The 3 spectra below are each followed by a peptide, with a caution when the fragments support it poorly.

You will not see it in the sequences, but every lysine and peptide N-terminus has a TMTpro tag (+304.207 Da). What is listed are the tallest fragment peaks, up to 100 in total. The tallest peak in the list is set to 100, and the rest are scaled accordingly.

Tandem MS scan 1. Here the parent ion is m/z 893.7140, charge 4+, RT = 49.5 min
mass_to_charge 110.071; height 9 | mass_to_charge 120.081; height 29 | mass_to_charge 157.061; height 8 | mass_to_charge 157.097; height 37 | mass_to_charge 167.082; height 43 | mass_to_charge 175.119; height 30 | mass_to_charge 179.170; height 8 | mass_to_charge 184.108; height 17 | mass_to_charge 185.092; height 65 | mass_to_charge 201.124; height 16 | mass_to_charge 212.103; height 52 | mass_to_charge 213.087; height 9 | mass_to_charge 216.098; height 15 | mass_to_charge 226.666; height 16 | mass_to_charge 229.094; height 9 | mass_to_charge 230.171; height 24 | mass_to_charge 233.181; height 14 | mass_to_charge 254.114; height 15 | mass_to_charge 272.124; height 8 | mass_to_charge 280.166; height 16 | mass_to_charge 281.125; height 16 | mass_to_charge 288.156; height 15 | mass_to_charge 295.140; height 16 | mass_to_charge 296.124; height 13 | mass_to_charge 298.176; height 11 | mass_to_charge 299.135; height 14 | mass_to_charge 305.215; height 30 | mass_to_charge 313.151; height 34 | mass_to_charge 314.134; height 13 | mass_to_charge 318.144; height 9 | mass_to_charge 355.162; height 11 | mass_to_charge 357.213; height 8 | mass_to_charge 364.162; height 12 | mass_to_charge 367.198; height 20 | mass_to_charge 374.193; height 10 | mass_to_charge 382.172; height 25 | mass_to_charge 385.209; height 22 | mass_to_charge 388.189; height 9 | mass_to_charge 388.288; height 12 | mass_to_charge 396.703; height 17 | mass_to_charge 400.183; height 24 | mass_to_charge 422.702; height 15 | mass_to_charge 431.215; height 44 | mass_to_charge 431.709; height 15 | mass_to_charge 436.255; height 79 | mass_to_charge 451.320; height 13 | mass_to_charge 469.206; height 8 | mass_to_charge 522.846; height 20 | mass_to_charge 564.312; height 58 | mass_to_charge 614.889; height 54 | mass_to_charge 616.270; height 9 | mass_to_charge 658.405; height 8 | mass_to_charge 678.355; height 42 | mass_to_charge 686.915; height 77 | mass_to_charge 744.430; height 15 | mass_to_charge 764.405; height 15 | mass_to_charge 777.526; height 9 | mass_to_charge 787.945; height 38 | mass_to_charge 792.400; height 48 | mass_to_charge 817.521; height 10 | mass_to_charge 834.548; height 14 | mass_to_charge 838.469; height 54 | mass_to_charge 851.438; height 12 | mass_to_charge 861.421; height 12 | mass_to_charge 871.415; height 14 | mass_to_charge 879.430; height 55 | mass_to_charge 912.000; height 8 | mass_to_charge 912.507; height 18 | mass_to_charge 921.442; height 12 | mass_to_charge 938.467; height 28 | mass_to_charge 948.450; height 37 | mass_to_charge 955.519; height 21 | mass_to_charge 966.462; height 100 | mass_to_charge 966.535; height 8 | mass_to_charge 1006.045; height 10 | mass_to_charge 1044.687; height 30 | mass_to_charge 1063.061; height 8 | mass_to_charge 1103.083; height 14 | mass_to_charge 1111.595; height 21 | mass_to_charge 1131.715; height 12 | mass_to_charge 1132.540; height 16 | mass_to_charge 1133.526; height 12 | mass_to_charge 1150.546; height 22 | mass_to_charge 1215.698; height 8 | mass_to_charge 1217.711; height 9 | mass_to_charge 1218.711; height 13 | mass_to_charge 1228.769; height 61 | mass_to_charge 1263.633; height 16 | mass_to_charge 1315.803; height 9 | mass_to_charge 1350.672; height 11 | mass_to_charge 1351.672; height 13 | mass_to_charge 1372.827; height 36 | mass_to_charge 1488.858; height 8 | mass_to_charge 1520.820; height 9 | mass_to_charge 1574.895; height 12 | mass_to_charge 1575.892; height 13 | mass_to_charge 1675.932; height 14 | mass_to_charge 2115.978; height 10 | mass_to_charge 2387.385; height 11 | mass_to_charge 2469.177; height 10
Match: MQNNSSPSISPNTSFTSDGSPSPLGGIKR
Posterior probability: 0.99
Modified residues: only the fixed ones
Precursor error: +1.0 ppm
Explained intensity: 79%
From protein: 5'-3' exoribonuclease 2 (XRN2, Q9H0D6)
Organism: Homo sapiens
Precursor neutral mass: 3570.827 Da
Order not fixed by the main ion series: P7-S8, P23-L24, G26-K28
Explained peaks: 966.462: b6, 436.255: b1, 686.915: y11 2+, 185.092: int. SP, 1228.769: y9, 564.312: b2, 879.430: b5, 838.469: y14 2+, 614.889: y9 2+, 212.103: int. PN, 792.400: b4, 167.082: int. SP-H2O, 678.355: b3, 787.945: y13 2+, 948.450: b6-H2O, 157.097: int. SP-CO, 1372.827: y11, 313.151: int. PNT, 175.119: y1, 305.215: intact tag, 1044.687: y7, 120.081: Imm-F, 938.467: a6, 400.183: int. SPNT, 1150.546: b8, 385.209: int. SPSI, 1111.595: y19 2+, 955.519: y16 2+, 522.846: y7 2+, 912.507: y15 2+ 13C, 184.108: int. PN-CO, 1263.633: b9, 295.140: int. PNT-H2O, 280.166: int. PSI-H2O, 1132.540: b8-H2O, 201.124: int. SI, 281.125: int. SPN-H2O, 254.114: int. SSP-H2O, 216.098: int. NT, 764.405: a4, 288.156: int. SIS, 744.430: y12 2+, 299.135: int. SPN, 834.548: y5, 1103.083: y19-NH3 2+, 1675.932: y14, 1575.892: y13 13C, 1351.672: b10 13C, 861.421: b5-H2O, 1574.895: y13, 851.438: a5, 1131.715: y8, 1133.526: b8-NH3, 1350.672: b10, 298.176: int. PSI, 1006.045: y17 2+, 817.521: y5-NH3, 1315.803: y10, 777.526: y4, 229.094: int. NN, 912.000: y15 2+, 1063.061: y18 2+, 272.124: int. SSP, 658.405: y10 2+

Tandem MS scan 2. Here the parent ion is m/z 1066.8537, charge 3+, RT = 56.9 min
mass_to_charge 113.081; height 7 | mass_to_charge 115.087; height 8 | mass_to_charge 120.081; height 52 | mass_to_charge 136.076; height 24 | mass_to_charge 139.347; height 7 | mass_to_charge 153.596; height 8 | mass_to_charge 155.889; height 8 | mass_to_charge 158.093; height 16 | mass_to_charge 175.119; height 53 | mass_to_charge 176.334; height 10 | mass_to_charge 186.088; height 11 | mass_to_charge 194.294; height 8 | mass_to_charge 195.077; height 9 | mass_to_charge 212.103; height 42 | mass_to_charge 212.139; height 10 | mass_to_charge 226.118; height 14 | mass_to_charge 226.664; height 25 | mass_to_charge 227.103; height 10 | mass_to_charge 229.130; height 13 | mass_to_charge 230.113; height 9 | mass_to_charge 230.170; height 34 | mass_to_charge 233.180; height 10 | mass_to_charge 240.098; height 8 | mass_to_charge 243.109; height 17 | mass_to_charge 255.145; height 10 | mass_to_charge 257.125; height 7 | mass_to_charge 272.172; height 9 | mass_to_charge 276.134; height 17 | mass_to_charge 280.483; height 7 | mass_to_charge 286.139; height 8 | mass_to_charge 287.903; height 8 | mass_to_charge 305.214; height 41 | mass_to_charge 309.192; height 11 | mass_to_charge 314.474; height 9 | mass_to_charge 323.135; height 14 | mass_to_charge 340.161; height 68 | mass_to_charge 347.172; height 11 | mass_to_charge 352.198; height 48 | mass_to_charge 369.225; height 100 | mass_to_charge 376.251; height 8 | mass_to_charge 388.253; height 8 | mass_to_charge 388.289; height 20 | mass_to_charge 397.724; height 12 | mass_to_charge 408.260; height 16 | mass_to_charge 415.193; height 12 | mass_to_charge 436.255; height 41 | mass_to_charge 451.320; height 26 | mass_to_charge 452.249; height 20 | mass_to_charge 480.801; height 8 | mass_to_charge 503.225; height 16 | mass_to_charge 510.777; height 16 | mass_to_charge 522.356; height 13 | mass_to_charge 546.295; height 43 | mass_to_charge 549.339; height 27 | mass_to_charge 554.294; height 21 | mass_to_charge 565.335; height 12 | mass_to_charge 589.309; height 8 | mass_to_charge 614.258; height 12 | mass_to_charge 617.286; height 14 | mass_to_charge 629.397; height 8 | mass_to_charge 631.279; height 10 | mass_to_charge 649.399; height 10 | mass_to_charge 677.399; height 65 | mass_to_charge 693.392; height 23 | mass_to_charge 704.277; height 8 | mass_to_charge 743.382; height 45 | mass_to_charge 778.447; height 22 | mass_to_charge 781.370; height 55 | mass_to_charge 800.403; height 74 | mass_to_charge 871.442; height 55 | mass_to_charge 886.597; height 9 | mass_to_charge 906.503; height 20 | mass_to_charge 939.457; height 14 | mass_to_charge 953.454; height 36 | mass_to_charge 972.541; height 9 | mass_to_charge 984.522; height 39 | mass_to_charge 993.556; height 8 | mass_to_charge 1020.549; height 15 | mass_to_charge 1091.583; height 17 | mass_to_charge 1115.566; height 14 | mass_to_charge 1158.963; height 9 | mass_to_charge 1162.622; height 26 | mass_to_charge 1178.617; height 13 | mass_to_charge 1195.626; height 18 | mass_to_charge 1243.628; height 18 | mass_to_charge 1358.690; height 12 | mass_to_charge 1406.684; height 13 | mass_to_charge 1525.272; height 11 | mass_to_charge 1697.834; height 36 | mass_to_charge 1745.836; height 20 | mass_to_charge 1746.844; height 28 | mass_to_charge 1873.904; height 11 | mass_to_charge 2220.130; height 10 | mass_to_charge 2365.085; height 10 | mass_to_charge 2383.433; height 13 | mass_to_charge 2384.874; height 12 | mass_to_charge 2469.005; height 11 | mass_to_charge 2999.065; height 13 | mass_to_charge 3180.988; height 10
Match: MLQTQNAAFQP[Oxidation]NQYQMLAGPGGYPPR
Posterior probability: 0.60
Other contenders: MLQTQNAAFQPNQYQM[Oxidation]LAGPGGYPPR 0.30
The site of the modification is ambiguous.
From protein: 5'-3' exoribonuclease 2 (XRN2, Q9H0D6)
Organism: Homo sapiens
Precursor neutral mass: 3197.539 Da
Explained peaks (first sequence): 369.225: y3, 800.403: y8, 677.399: b3, 871.442: y9, 175.119: y1, 120.081: Imm-F, 352.198: y3-NH3, 743.382: y7, 212.103: int. GPG, 436.255: b1, 305.214: intact tag, 984.522: y10, 549.339: b2, 1162.622: b8, 136.076: Imm-Y, 778.447: b4, 906.503: b5, 1243.628: y12, 1091.583: b7, 243.109: int. QN, 276.134: int. FQ, 503.225: int. FQP[Oxidation]N, 158.093: y1-NH3, 408.260: a1, 1020.549: b6, 1115.566: y11, 226.118: int. AGP, 1406.684: y13, 415.193: int. TQNA, 186.088: int. NA, 347.172: int. AFQ, 255.145: y2-NH3, 649.399: a3, 272.172: y2, 230.113: int. QT, 589.309: y5, 257.125: int. NAA

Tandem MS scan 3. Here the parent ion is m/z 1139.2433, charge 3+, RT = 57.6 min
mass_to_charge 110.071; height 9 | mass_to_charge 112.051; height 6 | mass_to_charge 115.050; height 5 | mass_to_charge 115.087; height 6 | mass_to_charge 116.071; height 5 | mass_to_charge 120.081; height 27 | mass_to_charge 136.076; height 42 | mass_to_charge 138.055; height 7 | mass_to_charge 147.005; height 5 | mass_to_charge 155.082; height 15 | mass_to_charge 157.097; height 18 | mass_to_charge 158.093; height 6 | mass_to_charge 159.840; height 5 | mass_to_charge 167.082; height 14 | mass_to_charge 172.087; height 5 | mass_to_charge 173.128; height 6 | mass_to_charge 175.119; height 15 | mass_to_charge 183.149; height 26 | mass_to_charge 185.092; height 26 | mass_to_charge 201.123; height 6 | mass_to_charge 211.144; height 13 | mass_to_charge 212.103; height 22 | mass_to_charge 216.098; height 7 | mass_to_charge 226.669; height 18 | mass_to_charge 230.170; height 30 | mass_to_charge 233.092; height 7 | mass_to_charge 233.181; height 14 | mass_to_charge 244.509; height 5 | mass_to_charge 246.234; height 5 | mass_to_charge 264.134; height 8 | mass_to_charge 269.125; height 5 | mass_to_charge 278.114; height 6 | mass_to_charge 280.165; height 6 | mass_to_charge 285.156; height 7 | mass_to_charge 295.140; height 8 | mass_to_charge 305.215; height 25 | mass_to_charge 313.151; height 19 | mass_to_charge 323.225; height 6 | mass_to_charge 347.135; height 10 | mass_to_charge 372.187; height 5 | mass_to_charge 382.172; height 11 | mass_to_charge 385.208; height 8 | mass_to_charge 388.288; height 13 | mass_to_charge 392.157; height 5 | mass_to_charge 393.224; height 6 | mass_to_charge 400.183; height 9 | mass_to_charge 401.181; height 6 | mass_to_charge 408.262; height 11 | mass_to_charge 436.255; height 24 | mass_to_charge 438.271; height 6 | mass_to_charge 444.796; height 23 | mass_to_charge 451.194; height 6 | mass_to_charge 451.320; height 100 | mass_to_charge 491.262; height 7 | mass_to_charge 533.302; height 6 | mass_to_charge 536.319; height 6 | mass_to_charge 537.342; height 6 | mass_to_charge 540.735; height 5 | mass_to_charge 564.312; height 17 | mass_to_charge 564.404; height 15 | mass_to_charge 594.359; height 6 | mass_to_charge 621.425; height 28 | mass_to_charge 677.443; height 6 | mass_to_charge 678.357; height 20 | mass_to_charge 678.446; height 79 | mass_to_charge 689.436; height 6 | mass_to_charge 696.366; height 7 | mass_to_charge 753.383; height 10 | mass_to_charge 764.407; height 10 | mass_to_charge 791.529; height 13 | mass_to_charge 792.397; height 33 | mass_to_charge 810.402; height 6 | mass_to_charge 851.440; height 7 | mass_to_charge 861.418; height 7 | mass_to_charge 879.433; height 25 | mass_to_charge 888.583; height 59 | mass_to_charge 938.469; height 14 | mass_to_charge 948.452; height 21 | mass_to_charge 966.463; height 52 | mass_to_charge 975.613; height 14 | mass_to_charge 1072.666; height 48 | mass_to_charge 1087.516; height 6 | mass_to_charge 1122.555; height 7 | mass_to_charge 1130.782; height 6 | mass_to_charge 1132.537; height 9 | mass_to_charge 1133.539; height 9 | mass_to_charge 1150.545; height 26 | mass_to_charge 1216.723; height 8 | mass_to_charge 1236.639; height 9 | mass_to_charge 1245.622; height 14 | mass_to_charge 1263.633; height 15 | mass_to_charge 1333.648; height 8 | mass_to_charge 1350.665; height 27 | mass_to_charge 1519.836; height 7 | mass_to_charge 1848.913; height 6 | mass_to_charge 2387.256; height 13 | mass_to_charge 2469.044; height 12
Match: MQNNSSPSISPNTSFTSDGSPSPLGGIK
Posterior probability: 0.99
Modified residues: only the fixed ones
Precursor error: -4.1 ppm
Explained intensity: 70%
From protein: 5'-3' exoribonuclease 2 (XRN2, Q9H0D6)
Organism: Homo sapiens
Precursor neutral mass: 3414.708 Da
Order not fixed by the main ion series: P7-S8, P11-F15, T16-D18, G19-S20
Explained peaks: 451.320: y1, 678.446: y4, 888.583: y6, 966.463: b6, 1072.666: y8, 792.397: b4, 621.425: y3, 1350.665: b10, 120.081: Imm-F, 185.092: int. SP, 183.149: int. PL-CO, 1150.545: b8, 305.215: intact tag, 879.433: b5, 436.255: b1, 444.796: y6 2+, 212.103: int. PN, 948.452: b6-H2O, 678.357: b3, 313.151: int. PNT, 157.097: int. SP-CO, 564.312: b2, 1263.633: b9, 564.404: y2, 167.082: int. SP-H2O, 1245.622: b9-H2O, 975.613: y7, 938.469: a6, 211.144: int. PL, 791.529: y5, 408.262: a1, 764.407: a4, 400.183: int. SPNT, 1133.539: b8-H2O 13C, 1132.537: b8-H2O, 1333.648: b10-NH3, 295.140: int. PNT-H2O, 1216.723: y10, 385.208: int. SPSI, 851.440: a5, 1122.555: a8, 1519.836: y13, 861.418: b5-H2O, 216.098: int. NT, 438.271: int. PLGGI, 201.123: int. SI, 536.319: a2, 173.128: int. SI-CO, 115.050: int. GG

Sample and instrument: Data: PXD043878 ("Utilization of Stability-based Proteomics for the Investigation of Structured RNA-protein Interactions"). Biological source: Homo sapiens. Recorded for this sample: strain: LNCaP; material: nuclear lysate. Protease used: trypsin. Instrument = Orbitrap Exploris 480; fragmentation = HCD.